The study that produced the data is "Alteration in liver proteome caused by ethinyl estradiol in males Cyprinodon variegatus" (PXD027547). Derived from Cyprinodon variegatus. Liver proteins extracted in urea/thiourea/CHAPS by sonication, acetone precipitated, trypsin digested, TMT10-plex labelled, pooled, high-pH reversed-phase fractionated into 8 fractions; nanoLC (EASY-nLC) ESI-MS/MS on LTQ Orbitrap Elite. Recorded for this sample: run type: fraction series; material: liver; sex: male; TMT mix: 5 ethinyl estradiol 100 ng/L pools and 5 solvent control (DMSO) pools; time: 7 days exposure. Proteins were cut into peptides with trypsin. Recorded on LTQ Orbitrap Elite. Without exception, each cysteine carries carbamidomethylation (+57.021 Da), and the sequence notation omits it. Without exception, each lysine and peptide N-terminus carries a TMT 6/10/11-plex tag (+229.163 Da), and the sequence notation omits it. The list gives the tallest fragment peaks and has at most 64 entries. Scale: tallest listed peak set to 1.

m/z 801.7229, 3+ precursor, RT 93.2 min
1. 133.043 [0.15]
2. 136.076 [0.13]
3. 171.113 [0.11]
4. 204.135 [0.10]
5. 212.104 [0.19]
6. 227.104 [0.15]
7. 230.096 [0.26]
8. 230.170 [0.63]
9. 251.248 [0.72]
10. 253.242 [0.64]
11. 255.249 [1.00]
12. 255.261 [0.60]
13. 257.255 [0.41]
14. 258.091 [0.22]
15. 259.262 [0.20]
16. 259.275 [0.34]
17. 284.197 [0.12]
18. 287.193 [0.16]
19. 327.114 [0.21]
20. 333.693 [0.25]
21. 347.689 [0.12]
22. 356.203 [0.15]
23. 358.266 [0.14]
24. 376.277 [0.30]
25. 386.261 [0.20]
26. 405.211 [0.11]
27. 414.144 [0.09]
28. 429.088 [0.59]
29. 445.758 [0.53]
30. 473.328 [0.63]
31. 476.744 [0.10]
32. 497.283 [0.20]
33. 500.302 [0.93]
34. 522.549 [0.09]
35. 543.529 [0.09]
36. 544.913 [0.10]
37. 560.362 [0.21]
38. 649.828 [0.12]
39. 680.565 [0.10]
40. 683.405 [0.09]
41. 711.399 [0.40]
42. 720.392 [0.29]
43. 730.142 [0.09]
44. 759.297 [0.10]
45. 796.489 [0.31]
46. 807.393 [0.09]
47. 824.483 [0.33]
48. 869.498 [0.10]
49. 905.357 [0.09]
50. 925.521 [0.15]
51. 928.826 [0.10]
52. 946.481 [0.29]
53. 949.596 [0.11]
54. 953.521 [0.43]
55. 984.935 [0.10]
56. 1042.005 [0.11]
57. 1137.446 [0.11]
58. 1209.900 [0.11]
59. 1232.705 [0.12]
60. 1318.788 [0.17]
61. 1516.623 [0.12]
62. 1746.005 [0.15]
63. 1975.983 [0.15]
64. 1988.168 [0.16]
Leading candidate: GVNPNLEPCCSPECSPK
Certainty: firm
Theoretical neutral mass: 2402.1434 Da | Error: +1.4 ppm | Share of listed intensity explained: 35% | Bonds covered: 11 of 16 | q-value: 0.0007 | From protein: Arylsulfatase A (A0A3Q2GHT2) | Taxon: Cyprinodon variegatus | Stretches of unproven order: P4-N5, P8-S11, P12-E13
Identified fragments:
1. 133.043 [0.15] (imm. C(cam))
2. 136.076 [0.13] (?)
3. 171.113 [0.11] (?)
4. 204.135 [0.10] (?)
5. 212.104 [0.19] (?)
6. 227.104 [0.15] (?)
7. 230.096 [0.26] (?)
8. 230.170 [0.63] (cleaved tag)
9. 251.248 [0.72] (?)
10. 253.242 [0.64] (?)
11. 255.249 [1.00] (?)
12. 255.261 [0.60] (?)
13. 257.255 [0.41] (?)
14. 258.091 [0.22] (?)
15. 259.262 [0.20] (?)
16. 259.275 [0.34] (?)
17. 284.197 [0.12] (?)
18. 287.193 [0.16] (b1+)
19. 327.114 [0.21] (?)
20. 333.693 [0.25] (?)
21. 347.689 [0.12] (?)
22. 356.203 [0.15] (?)
23. 358.266 [0.14] (a2+)
24. 376.277 [0.30] (y1+)
25. 386.261 [0.20] (b2+)
26. 405.211 [0.11] (?)
27. 414.144 [0.09] (?)
28. 429.088 [0.59] (?)
29. 445.758 [0.53] (?)
30. 473.328 [0.63] (y2+)
31. 476.744 [0.10] (?)
32. 497.283 [0.20] (?)
33. 500.302 [0.93] (b3+)
34. 522.549 [0.09] (?)
35. 543.529 [0.09] (?)
36. 544.913 [0.10] (?)
37. 560.362 [0.21] (y3+)
38. 649.828 [0.12] (?)
39. 680.565 [0.10] (?)
40. 683.405 [0.09] (a5+)
41. 711.399 [0.40] (b5+)
42. 720.392 [0.29] (y4+)
43. 730.142 [0.09] (?)
44. 759.297 [0.10] (?)
45. 796.489 [0.31] (a6+)
46. 807.393 [0.09] (?)
47. 824.483 [0.33] (b6+)
48. 869.498 [0.10] (?)
49. 905.357 [0.09] (?)
50. 925.521 [0.15] (?)
51. 928.826 [0.10] (?)
52. 946.481 [0.29] (y6+)
53. 949.596 [0.11] (?)
54. 953.521 [0.43] (b7+)
55. 984.935 [0.10] (?)
56. 1042.005 [0.11] (?)
57. 1137.446 [0.11] (?)
58. 1209.900 [0.11] (?)
59. 1232.705 [0.12] (?)
60. 1318.788 [0.17] (?)
61. 1516.623 [0.12] (?)
62. 1746.005 [0.15] (?)
63. 1975.983 [0.15] (?)
64. 1988.168 [0.16] (?)